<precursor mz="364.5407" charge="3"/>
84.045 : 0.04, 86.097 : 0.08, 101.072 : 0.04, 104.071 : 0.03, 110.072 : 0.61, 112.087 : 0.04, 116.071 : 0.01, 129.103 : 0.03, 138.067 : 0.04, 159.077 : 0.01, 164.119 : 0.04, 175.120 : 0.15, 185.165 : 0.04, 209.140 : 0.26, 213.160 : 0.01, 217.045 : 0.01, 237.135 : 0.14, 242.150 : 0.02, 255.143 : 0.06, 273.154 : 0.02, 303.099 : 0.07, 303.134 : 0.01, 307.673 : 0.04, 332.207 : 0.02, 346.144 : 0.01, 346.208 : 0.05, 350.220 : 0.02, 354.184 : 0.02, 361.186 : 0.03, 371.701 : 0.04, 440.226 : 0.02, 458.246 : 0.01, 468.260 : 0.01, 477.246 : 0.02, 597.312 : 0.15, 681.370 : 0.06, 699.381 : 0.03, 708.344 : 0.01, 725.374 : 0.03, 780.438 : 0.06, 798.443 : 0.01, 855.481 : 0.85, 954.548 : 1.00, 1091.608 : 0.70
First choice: HVIQPRADR (0.99)
Theoretical neutral mass: 1090.5996 Da
Explained intensity: 87%
Cleavages seen: 6 of 8
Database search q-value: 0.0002
Observed mass: 1090.600 Da
Explained peaks: 175.120 is y1+ | 361.186 is y3+ | 307.673 is y5++ | 371.701 is y6++ | 855.481 is y7+ | 954.548 is y8+ | 237.135 is b2+ | 350.220 is b3+ | 597.312 is y5-NH3+ | 725.374 is y6-NH3+ | 332.207 is b3-H2O+ | 209.140 is a2+ | 1091.608 is p+ | 185.165 is internal-VI-CO | 213.160 is internal-VI | 242.150 is internal-IQ | 440.226 is internal-PRAD | 84.045 is Imm-Q-NH3 | 86.097 is Imm-L/I | 101.072 is Imm-Q | 110.072 is Imm-H | 112.087 is Imm-R-NH3

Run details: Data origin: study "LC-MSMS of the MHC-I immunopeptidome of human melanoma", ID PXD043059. Organism(s): Homo sapiens. Sample details: extract: MHC class I immunoprecipitated peptides. A protease was not used on the sample before the peptides were measured. The instrument in this experiment was orbitrap.